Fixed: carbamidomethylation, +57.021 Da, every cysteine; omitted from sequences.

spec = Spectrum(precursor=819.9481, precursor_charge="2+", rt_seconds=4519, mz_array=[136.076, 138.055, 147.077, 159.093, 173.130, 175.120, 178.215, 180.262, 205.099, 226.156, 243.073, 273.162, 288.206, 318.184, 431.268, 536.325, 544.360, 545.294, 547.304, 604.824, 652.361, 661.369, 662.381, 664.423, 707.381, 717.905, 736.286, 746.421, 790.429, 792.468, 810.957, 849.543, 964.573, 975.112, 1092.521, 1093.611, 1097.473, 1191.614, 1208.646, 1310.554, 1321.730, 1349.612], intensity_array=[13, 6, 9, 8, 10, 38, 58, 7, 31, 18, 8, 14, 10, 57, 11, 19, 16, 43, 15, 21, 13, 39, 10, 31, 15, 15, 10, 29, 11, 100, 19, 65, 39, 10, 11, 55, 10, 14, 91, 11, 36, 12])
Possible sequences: {"FGLLDEDGKKTFLR": "very strong, 99%"}
Modifications: none
Chemical formula: C75H119N19O22
Error: +2.4 ppm
Order not fixed by the main ion series: G8-K9, T11-F12
Fragment assignments:
1208.65	y10
849.54	y7
318.18	b3
1093.61	y9
964.57	y8
661.37	y11 2+
175.12	y1
1321.73	y11
205.10	b2
664.42	y5
746.42	y13 2+
604.82	y10 2+
536.33	y4
810.96	p-H2O 2+
717.91	y12 2+
547.30	y9 2+
1191.61	y10-NH3
652.36	y11-H2O 2+
431.27	b4
288.21	y2

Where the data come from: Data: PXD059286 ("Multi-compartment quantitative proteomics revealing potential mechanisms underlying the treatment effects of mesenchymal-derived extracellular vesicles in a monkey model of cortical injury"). The sample was sourced from Macaca mulatta. Recorded for this sample: material: depleted plasma; health: cortical injury of primary motor cortex; time: 14 days after injury (before second infusion). Digestion: trypsin. Fragmentation was carried out by HCD, with Orbitrap Fusion Lumos as the instrument.